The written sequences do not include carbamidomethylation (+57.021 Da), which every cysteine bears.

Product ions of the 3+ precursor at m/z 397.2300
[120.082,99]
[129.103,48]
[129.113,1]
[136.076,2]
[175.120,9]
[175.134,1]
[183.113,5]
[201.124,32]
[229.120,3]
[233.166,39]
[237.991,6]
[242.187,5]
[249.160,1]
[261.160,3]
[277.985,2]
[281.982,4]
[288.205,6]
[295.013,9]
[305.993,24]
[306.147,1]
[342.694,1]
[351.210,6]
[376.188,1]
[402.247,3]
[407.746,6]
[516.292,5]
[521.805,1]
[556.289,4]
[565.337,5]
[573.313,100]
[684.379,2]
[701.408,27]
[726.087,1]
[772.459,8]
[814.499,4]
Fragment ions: 573.313 y5 | 120.082 imm F | 233.166 a2 | 201.124 internal LD-CO | 701.408 y6 | 175.120 y1 | 407.746 y7^2+ | 351.210 y6^2+ | 288.205 y2 | 242.187 internal LK | 516.292 y4 | 556.289 y5-NH3 | 814.499 y7 | 402.247 y3 | 229.120 internal LD | 261.160 b2 | 684.379 y6-NH3 | 376.188 b3 | 342.694 y6-NH3^2+ | 129.113 imm R | 521.805 y9^2+
Candidates, best first: {"FLDLKGNNLR": "99%"}
Modifications: none
Molecular formula: C53H88N16O15
Monoisotopic mass: 1188.6615 Da
Precursor mass error: +5.6 ppm
Source protein: Leucine-rich repeat-containing protein 45 (LRRC45, Q96CN5)
Position in protein: 90-99
Taxon: Homo sapiens
Observed mass: 1188.668 Da

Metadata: The sample was obtained from Homo sapiens. The digest was prepared with trypsin. Fragment ions were generated by HCD.